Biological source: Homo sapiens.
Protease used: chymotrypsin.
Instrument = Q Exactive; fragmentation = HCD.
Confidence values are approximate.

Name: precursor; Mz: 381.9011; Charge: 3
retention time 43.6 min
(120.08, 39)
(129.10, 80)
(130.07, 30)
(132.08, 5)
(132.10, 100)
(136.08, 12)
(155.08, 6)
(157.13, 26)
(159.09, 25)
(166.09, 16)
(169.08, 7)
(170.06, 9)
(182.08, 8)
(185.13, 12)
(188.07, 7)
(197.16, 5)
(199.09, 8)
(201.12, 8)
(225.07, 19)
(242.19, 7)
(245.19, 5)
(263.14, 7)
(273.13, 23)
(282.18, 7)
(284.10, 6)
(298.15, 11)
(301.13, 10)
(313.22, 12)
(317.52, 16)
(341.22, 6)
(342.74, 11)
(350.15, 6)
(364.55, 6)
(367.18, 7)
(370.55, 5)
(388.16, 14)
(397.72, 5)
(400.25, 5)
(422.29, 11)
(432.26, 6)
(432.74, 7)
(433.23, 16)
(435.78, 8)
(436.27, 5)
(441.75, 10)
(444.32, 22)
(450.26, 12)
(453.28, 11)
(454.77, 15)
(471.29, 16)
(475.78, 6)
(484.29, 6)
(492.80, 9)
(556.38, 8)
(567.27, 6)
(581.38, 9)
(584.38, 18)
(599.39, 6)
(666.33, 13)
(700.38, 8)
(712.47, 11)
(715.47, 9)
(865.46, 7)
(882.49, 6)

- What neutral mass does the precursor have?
  The calculation (m/z − 1.00728) × 3 returns 1142.681 Da.

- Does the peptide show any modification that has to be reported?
  No, there is none to report.

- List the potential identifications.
  NWKGTIKAIL (99%)

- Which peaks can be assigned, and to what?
  m/z 132.10: y1
m/z 159.09: immonium W
m/z 273.13: a2
m/z 444.32: y4
m/z 450.26: b8 2+
m/z 313.22: IKA internal
m/z 422.29: y8 2+
m/z 441.75: b8-NH3 2+
m/z 301.13: b2
m/z 715.47: y7
m/z 700.38: b6
m/z 882.49: b8-NH3
m/z 284.10: b2-NH3
m/z 245.19: y2
m/z 400.25: KGTI internal